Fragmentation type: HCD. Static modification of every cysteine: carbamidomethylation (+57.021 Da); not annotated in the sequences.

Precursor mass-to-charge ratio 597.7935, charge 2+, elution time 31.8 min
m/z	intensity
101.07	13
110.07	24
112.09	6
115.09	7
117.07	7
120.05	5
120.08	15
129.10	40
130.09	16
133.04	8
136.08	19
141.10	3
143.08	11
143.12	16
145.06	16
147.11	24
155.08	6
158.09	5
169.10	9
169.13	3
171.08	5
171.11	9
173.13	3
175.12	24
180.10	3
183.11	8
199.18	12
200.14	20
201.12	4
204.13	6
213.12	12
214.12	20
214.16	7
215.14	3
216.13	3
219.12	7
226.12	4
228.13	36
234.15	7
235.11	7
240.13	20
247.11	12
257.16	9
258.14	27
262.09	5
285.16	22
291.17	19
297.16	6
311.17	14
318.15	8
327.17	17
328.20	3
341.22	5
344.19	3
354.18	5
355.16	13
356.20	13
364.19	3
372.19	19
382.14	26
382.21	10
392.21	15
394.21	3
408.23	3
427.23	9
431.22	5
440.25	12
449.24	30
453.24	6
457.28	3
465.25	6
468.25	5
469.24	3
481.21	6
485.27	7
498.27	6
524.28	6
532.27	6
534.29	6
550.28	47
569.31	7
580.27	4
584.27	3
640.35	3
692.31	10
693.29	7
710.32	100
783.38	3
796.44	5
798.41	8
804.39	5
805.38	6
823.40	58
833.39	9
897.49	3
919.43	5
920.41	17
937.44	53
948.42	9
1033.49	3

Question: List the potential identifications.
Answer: SGLNLCTGTGSK
Match probability: 0.99

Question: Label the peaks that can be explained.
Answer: 117.07 a2, 129.10 y1-H2O, 130.09 y1-NH3, 133.04 C(cam) immonium, 143.12 int GL-CO, 145.06 b2, 147.11 y1, 171.11 int GL, 200.14 int LN-CO, 216.13 y2-H2O, 228.13 int LN, 234.15 y2, 240.13 b3-H2O, 258.14 b3, 262.09 int CT, 285.16 int GLN, 291.17 y3, 341.22 int LNL, 344.19 a4, 354.18 b4-H2O, 355.16 b4-NH3, 372.19 b4, 392.21 y4, 431.22 y5-H2O, 449.24 y5, 457.28 a5, 468.25 b5-NH3, 485.27 b5, 532.27 y6-H2O, 550.28 y6, 692.31 y7-H2O, 693.29 y7-NH3, 710.32 y7, 805.38 y8-H2O, 823.40 y8, 919.43 y9-H2O, 920.41 y9-NH3, 937.44 y9

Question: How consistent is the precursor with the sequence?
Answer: Expected m/z 597.7928; deviation +1.2 ppm.